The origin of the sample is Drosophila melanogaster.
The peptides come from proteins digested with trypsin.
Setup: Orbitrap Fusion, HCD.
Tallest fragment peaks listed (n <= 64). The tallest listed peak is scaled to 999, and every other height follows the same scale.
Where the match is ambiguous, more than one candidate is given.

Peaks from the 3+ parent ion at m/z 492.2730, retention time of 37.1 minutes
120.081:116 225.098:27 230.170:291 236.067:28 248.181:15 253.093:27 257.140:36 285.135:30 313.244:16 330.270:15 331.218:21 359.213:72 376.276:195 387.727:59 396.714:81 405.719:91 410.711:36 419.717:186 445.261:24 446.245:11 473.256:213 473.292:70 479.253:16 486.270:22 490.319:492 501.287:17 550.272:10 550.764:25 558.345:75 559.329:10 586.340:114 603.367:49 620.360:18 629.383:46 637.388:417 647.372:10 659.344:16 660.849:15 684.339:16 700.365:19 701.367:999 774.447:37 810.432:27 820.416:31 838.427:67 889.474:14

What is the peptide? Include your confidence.
(+229.16)-ENLDHFNK(+229.16) 0.99

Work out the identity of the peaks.
y1 at 376.276 | y2 at 490.319 | y3 at 637.388 | y4 at 774.447 | y4 2+ at 387.727 | y5 at 889.474 | b1 at 359.213 | b2 at 473.256 | b3 at 586.340 | b4 at 701.367 | b5 at 838.427 | b5 2+ at 419.717 | b7 2+ at 550.272 | y2-NH3 at 473.292 | y3-NH3 at 620.360 | b4-NH3 at 684.339 | b5-H2O at 820.416 | b5-H2O 2+ at 410.711 | a1 at 331.218 | a2 at 445.261 | a3 at 558.345 | a5 at 810.432 | p-H2O 3+ at 486.270 | internal DH-CO at 225.098 | internal DH at 253.093 | internal HF-CO at 257.140 | internal HF at 285.135 | immonium F at 120.081 | intact tag at 230.170

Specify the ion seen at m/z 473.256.
Peak m/z 473.256 -> b2: the first 2 residues (EN), charge 1+.

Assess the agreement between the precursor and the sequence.
Theoretical m/z = 492.2733, thus error = -0.7 ppm.

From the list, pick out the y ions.
y1, y2, y3, y4 and y5.

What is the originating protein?
Serine/threonine-protein kinase PAK mbt (mbt, Q9VXE5), residues 366 to 373.